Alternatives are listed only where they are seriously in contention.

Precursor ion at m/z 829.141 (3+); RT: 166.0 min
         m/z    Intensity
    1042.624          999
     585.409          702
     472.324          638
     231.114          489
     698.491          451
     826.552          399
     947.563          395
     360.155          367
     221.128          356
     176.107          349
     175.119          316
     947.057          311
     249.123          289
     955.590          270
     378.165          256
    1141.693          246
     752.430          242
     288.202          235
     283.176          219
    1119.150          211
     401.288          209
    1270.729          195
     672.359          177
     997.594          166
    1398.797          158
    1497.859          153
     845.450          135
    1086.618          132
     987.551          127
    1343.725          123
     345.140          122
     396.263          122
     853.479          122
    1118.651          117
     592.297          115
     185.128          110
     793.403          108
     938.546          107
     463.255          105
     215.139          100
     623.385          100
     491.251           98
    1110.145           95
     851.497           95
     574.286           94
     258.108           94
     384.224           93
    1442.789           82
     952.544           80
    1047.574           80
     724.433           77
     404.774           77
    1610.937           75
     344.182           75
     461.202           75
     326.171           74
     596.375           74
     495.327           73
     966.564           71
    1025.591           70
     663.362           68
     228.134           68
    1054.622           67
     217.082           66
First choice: FTEITPK[Carboxymethyl]IVQEVSEQLIALLR (confidence 40%)
Assigned peaks: 175.119 (y1), 288.202 (y2), 401.288 (y3), 472.324 (y4), 585.409 (y5), 698.491 (y6), 826.552 (y7), 955.590 (y8), 1042.624 (y9), 1141.693 (y10), 1270.729 (y11), 1398.797 (y12), 1497.859 (y13), 1610.937 (y14), 947.563 (y16++), 1054.622 (y18++), 1119.150 (y19++), 249.123 (b2), 378.165 (b3), 491.251 (b4), 592.297 (b5), 1025.591 (y9-NH3), 938.546 (y16-H2O++), 1110.145 (y19-H2O++), 231.114 (b2-H2O), 360.155 (b3-H2O), 574.286 (b5-H2O), 221.128 (a2), 463.255 (a4), 185.128 (int(IA)), 215.139 (int(IT)), 217.082 (int(SE)), 228.134 (int(VQ)), 258.108 (int(QE)), 326.171 (int(TEI-H2O)), 344.182 (int(TEI)), 345.140 (int(SEQ))

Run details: Sampled organism(s): Nematostella vectensis. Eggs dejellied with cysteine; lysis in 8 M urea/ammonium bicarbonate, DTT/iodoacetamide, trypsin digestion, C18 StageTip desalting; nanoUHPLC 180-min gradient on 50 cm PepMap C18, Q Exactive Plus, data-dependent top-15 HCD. The peptides result from digestion with trypsin. Tandem mass spectra were obtained by HCD.